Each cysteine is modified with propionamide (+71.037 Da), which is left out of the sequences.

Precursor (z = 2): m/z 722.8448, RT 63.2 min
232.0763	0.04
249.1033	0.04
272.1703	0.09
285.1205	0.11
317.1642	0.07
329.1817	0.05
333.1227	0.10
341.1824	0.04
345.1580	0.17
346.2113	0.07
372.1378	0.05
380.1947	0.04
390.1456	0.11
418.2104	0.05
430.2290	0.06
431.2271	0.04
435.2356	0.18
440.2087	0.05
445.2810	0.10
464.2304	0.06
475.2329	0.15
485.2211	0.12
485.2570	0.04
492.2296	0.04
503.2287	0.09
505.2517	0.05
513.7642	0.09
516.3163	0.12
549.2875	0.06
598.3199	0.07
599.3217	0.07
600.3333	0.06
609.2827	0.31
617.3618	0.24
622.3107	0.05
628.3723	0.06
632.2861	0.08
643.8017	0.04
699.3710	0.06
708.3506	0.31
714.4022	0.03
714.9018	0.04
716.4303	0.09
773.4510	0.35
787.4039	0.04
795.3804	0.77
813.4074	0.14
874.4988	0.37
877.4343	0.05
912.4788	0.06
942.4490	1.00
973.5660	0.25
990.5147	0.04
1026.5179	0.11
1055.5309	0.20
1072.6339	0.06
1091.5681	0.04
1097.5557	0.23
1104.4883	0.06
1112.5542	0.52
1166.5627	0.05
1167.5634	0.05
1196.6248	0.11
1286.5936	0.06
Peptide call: SACGLFSVCYPR
Assignment confidence: 0.99
Modifications: only the fixed ones | Formula: C63H97N17O18S2 | Monoisotopic mass: 1443.6639 Da | Mass error: +7.7 ppm | Share of listed intensity explained: 54% | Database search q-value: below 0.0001 | Observed mass: 1443.675 Da | Specificity: one end was not made by the enzyme | Residues whose order the peaks leave open: S1-A2, P11-R12
Ion assignments: 272.1703 is y2, 435.2356 is y3, 609.2827 is y4, 708.3506 is y5, 795.3804 is y6, 942.4490 is y7, 1055.5309 is y8, 1112.5542 is y9, 1286.5936 is y10, 643.8017 is y10^2, 333.1227 is b3, 390.1456 is b4, 503.2287 is b5, 418.2104 is y3-17, 372.1378 is b4-18, 485.2211 is b5-18, 632.2861 is b6-18, 475.2329 is a5, 232.0763 is CG internal, 345.1580 is CGL internal, 492.2296 is CGLF internal

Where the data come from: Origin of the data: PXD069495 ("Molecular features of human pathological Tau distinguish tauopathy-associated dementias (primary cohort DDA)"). The sample comes from Homo sapiens. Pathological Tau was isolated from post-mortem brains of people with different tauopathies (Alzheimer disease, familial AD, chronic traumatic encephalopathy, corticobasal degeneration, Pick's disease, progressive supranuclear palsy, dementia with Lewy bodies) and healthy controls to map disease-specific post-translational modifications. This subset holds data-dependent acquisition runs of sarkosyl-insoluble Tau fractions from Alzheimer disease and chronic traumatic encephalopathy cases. Recorded for this sample: material: cerebral cortex; clinical group: Alzheimer disease; extract: sarkosyl-insoluble fraction. Cleavage enzyme: trypsin. Spectra from timsTOF Pro.